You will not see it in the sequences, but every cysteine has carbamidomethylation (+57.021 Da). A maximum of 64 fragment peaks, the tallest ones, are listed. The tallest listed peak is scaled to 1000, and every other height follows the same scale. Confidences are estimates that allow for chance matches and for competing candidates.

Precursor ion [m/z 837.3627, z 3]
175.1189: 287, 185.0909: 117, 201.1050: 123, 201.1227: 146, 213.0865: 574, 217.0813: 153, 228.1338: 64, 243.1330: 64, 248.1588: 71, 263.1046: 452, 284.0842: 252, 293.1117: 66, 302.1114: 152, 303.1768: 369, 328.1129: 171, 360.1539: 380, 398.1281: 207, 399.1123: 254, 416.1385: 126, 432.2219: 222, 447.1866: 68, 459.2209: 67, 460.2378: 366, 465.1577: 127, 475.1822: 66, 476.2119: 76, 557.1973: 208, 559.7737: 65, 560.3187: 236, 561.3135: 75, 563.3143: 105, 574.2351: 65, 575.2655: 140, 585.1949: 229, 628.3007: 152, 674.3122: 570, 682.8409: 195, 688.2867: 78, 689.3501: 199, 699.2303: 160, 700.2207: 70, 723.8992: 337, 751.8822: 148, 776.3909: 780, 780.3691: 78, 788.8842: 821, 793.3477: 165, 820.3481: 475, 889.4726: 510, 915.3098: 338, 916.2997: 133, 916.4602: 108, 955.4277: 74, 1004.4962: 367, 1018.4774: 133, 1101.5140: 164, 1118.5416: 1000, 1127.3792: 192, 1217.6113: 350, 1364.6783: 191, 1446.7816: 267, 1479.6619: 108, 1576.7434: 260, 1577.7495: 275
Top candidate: QGDDWDTDPDFVNDISEKEQR via the M+1 peak
How sure: highly likely
PTMs: none | Chemical formula: C105H153N29O43 | Protein match: Hematopoietic lineage cell-specific protein (HCLS1, P14317) | Position in protein: 17-37 | Stretches of unproven order: Q1-D4, W5-D8, P9-D10
Peaks accounted for:
- 175.1189: y1
- 303.1768: y2
- 432.2219: y3
- 560.3187: y4
- 689.3501: y5
- 776.3909: y6
- 889.4726: y7
- 1004.4962: y8
- 1118.5416: y9
- 559.7737: y9++
- 1217.6113: y10
- 1364.6783: y11
- 682.8409: y11++
- 1576.7434: y13
- 788.8842: y13++
- 416.1385: b4
- 1101.5140: y9-NH3
- 780.3691: y13-NH3++
- 284.0842: b3-NH3
- 398.1281: b4-H2O
- 399.1123: b4-NH3
- 585.1949: b5-NH3
- 699.2303: b6-H2O
- 700.2207: b6-NH3
- 915.3098: b8-H2O
- 916.2997: b8-NH3
- 1127.3792: b10-H2O
- 185.0909: internal-DP-CO
- 201.1227: internal-IS
- 213.0865: internal-DP
- 217.0813: internal-DT
- 263.1046: internal-DF
- 302.1114: internal-DW
- 328.1129: internal-DPD
- 360.1539: internal-PDF
- 459.2209: internal-PDFV
- 475.1822: internal-DPDF
- 476.2119: internal-DFVN
- 1577.7495: y13 M+1

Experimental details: The analysed material came from Homo sapiens. Fragment ions were generated by HCD.